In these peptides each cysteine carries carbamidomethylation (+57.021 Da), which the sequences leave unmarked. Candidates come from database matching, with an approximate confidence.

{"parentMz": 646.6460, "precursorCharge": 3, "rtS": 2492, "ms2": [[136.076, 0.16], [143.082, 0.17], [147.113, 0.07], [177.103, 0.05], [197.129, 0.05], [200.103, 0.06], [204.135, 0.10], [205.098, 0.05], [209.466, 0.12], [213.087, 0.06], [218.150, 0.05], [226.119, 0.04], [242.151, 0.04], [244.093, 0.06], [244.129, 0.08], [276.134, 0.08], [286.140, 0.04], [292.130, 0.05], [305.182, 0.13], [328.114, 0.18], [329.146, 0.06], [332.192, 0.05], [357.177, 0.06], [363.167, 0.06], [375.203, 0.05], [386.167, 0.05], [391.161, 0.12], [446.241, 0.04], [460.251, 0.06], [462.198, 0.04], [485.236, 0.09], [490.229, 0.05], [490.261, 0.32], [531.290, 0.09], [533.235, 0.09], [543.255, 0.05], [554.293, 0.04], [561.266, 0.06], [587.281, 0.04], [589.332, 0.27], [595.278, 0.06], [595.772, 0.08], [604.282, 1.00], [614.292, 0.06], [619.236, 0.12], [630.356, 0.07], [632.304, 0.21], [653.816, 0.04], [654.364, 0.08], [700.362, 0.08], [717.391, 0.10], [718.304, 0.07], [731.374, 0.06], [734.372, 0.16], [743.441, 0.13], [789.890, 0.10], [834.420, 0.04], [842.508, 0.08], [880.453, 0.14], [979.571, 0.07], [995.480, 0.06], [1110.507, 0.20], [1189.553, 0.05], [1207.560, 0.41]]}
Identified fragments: 147.113 -> y1 +K, 204.135 -> y2 +G, 305.182 -> y3 +T, 490.261 -> y5 +GQ, 589.332 -> y6 +V, 717.391 -> y7 +Q, 880.453 -> y8 +Y, 995.480 -> y9 +D, 1110.507 -> y10 +N[Deamidated], 1207.560 -> y11 +P, 604.282 -> y11²⁺, 653.816 -> y12²⁺ +V, 143.082 -> b2 +AA, 242.151 -> b3 +V, 357.177 -> b4 +D, 485.236 -> b6 +AG, 632.304 -> b7 +F, 731.374 -> b8 +V, 700.362 -> y7-NH3, 1189.553 -> y11-H2O, 595.278 -> y11-H2O²⁺, 595.772 -> y11-NH3²⁺, 614.292 -> b7-H2O, 177.103 -> int(GF-CO), 197.129 -> int(VP), 205.098 -> int(GF), 213.087 -> int(PN[Deamidated]), 244.093 -> int(DAG), 276.134 -> int(AGF), 286.140 -> int(AVD), 292.130 -> int(YQ), 328.114 -> int(PN[Deamidated]D), 375.203 -> int(AGFV), 391.161 -> int(DAGF), 619.236 -> int(PN[Deamidated]DYQ), 718.304 -> int(PN[Deamidated]DYQV), 136.076 -> imm. Y
Putative peptide: AAVDAGFVPN[Deamidated]DYQVGQTGK (99%)
Modifications: deamidation on N10
Calculated monoisotopic mass: 1936.9167 Da
Intensity explained: 72%
Cleavages seen: 15 of 18
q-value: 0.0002
Protein: Electron transfer flavoprotein subunit alpha (fixB, Q0KDF9)
Location: 230-248
Protein's organism: Cupriavidus necator
Order taken from the database: A5-G6, G15-Q16

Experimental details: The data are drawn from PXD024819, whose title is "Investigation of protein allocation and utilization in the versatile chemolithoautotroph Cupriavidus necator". Sampled organism(s): Cupriavidus necator H16. Conditions of this sample: strain: H16 (DSM 428); genome: GCA_000009285.2; material: whole cells; setting: chemostat steady state; medium: minimal medium, ammonium limitation (fructose carbon source); dilution rate: 0.20 per hour. Enzyme: trypsin. Instrument = Q Exactive HF; fragmentation = HCD.